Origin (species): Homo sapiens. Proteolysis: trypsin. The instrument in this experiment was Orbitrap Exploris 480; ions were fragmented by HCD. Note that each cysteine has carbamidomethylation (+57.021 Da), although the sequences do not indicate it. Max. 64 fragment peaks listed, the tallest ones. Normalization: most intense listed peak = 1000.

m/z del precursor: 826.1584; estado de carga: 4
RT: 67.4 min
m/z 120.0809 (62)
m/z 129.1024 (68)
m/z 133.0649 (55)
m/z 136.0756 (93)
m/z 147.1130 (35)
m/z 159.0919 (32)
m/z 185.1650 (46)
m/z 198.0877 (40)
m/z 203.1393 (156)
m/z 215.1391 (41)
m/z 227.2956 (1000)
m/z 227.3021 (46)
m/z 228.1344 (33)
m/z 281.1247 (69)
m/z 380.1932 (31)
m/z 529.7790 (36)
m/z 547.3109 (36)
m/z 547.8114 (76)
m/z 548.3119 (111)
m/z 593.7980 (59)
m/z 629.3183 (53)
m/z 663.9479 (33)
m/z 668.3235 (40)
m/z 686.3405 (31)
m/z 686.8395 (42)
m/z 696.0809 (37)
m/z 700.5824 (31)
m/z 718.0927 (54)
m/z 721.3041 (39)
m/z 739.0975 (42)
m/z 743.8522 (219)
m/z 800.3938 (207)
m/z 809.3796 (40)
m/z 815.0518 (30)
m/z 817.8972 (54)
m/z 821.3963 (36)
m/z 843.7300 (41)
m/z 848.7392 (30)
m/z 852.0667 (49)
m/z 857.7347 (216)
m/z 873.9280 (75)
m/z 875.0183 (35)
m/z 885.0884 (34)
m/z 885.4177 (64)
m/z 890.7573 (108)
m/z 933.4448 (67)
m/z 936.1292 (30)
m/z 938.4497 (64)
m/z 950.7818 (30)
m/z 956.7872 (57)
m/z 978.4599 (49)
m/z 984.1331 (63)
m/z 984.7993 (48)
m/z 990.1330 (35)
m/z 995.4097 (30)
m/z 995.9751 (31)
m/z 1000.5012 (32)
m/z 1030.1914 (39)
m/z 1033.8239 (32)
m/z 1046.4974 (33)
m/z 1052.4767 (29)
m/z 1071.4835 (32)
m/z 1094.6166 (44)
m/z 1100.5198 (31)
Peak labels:
120.0809,immonium F
136.0756,immonium Y
203.1393,y2
593.7980,b10^2
629.3183,b11^2
686.3405,b12^2
686.8395,b12^2+i
743.8522,b13^2
800.3938,b14^2
815.0518,b21^3
857.7347,b22^3
873.9280,b15^2
890.7573,b23^3
933.4448,b24^3
938.4497,b16^2
1033.8239,b27^3
Match: YGVKPHDIFEANDLFENTNHTQVQSTLLA (confidence 90%)
Molecular formula: C147H221N39O48; Calculated monoisotopic mass: 3300.6051 Da; Mass error: -0.2 ppm; Explained intensity: 33%; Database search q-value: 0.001; Protein: Calponin-1 (CNN1, P51911); Position in protein: 98-126; Species: Homo sapiens; Cleavage: one end was not made by the enzyme